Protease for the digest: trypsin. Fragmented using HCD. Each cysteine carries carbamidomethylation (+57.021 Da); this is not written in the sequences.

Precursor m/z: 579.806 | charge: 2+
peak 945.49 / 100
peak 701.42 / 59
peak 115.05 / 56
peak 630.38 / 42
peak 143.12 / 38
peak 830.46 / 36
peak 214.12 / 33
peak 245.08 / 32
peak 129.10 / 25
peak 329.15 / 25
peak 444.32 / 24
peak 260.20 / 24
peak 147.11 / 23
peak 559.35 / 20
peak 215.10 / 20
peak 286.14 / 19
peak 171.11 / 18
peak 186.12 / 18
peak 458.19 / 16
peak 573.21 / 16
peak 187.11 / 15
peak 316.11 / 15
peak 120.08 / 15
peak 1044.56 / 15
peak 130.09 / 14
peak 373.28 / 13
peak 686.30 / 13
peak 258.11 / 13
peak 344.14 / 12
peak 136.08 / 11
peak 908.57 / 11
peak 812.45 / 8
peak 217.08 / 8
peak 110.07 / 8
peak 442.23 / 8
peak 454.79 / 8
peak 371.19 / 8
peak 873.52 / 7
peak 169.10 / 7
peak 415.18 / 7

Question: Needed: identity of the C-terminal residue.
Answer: K = lysine.

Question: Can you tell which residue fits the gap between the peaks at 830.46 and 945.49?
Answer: The gap equals 115.03 and corresponds to aspartate (D), which has a residue mass of 115.03.

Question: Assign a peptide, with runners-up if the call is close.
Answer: [+43.0058]-AVDEAADALLK (prob. 0.99)

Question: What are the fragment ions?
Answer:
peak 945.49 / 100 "y9"
peak 701.42 / 59 "y7"
peak 115.05 / 56 "b1"
peak 630.38 / 42 "y6"
peak 143.12 / 38 "?"
peak 830.46 / 36 "y8"
peak 214.12 / 33 "b2"
peak 245.08 / 32 "int DE"
peak 129.10 / 25 "y1-H2O"
peak 329.15 / 25 "b3"
peak 444.32 / 24 "y4"
peak 260.20 / 24 "y2"
peak 147.11 / 23 "y1"
peak 559.35 / 20 "y5"
peak 215.10 / 20 "int VD"
peak 286.14 / 19 "?"
peak 171.11 / 18 "?"
peak 186.12 / 18 "a2"
peak 458.19 / 16 "b4"
peak 573.21 / 16 "?"
peak 187.11 / 15 "int VD-CO"
peak 316.11 / 15 "int DEA"
peak 120.08 / 15 "?"
peak 1044.56 / 15 "y10"
peak 130.09 / 14 "y1-NH3"
peak 373.28 / 13 "y3"
peak 686.30 / 13 "?"
peak 258.11 / 13 "int AAD"
peak 344.14 / 12 "int VDE"
peak 136.08 / 11 "?"
peak 908.57 / 11 "?"
peak 812.45 / 8 "y8-H2O"
peak 217.08 / 8 "int DE-CO"
peak 110.07 / 8 "?"
peak 442.23 / 8 "?"
peak 454.79 / 8 "?"
peak 371.19 / 8 "int ADAL"
peak 873.52 / 7 "?"
peak 169.10 / 7 "?"
peak 415.18 / 7 "int VDEA"

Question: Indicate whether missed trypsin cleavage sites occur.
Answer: Count: 0.

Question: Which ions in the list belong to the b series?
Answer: b1, b2, b3 and b4.

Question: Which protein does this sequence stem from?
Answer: MICOS complex subunit MIC60 (IMMT, Q16891), residues 287 to 297.